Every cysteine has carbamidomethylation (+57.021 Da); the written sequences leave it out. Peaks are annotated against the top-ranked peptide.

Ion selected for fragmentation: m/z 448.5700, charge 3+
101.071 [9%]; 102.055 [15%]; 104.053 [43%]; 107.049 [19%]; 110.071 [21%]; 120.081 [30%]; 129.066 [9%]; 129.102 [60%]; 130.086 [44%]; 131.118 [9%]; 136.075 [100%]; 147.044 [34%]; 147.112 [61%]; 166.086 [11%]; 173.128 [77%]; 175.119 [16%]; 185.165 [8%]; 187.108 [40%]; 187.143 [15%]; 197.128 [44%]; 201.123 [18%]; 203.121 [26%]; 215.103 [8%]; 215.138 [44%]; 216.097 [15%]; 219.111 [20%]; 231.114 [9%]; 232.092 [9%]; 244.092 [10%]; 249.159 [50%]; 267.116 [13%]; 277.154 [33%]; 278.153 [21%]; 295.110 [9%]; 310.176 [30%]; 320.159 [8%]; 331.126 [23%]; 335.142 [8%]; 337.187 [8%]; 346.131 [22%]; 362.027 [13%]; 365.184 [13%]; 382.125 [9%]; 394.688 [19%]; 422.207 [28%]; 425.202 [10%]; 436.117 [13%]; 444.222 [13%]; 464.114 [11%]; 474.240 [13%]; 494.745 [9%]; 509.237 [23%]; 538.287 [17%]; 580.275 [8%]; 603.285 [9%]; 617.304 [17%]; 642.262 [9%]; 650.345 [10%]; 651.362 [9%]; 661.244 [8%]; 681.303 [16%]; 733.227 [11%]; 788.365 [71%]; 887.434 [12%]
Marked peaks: 147.11: y1; 337.19: y2; 474.24: y3; 603.29: y4; 788.37: y6; 394.69: y6^2; 887.43: y7; 444.22: y7^2; 494.75: y8^2; 129.10: y1-H2O; 130.09: y1-NH3; 320.16: y2-NH3; 102.06: a1; 215.14: a2; 101.07: Imm-Q; 110.07: Imm-H
Candidate: ELLTVGQEHW(+3.99)K (90%)
Mods: oxidation to kynurenine on W10; Monoisotopic mass: 1342.6881 Da; Mass error: +0.0 ppm; Share of listed intensity explained: 29%; Bond coverage: 7 of 10; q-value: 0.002

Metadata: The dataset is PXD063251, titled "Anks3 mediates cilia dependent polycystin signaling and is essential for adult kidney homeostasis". Biological source: Mus musculus. The sample: strain: Pkd1 flox/flox; Pax8rtTA; TetOCre; material: primary kidney cell culture; extract: anti-Anks3 immunoprecipitate, 75 kDa gel band. The peptides come from proteins digested with trypsin. Instrument used: Q Exactive Plus.